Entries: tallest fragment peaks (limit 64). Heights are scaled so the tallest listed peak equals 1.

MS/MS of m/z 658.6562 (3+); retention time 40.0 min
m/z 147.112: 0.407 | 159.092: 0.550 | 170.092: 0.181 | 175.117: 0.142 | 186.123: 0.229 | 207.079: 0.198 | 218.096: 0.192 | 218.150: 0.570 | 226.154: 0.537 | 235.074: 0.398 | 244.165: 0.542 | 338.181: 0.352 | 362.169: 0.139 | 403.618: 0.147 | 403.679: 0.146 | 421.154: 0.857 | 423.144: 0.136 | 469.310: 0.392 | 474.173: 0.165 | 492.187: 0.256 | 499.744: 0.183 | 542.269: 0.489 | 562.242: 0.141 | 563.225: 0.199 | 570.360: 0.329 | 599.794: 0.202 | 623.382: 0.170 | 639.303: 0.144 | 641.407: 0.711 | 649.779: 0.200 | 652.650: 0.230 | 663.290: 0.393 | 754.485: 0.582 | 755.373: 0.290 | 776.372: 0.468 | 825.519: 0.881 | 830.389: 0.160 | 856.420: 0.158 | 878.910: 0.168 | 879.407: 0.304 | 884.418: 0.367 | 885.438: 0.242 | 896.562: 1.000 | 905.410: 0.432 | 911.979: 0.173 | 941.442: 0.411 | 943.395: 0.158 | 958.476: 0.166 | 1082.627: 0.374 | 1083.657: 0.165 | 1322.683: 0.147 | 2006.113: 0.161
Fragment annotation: [(147.112, "y1+"), (218.150, "y2+"), (562.242, "y5+"), (663.290, "y6+"), (776.372, "y7+"), (905.410, "y8+"), (542.269, "b4+"), (755.373, "b6+"), (884.418, "b7+"), (941.442, "b8+"), (599.794, "b10++"), (878.910, "b15++"), (856.420, "a7+"), (652.650, "prec-H2O+++"), (879.407, "b15++ 13C")]
Top hit: [Delta:H(2)C(2)]-RFPDVNEGKEITNDDAK, 0.80
Precursor neutral mass: 1972.947 Da

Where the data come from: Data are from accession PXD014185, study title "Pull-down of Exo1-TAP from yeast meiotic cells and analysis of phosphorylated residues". Sample from Saccharomyces cerevisiae. Experimental condition: strain: VBD2070; material: meiotic cells; genotype: ndt80 deletion, Exo1-TAP, inducible CDC5; treatment: CDC5 induction; time: 8 h 15 min in meiosis (1 h 15 min after CDC5 induction); medium: sporulation medium; extract: Exo1-TAP pull-down, excised gel band. Digestion: trypsin. Data were collected with HCD fragmentation on Q Exactive HF-X.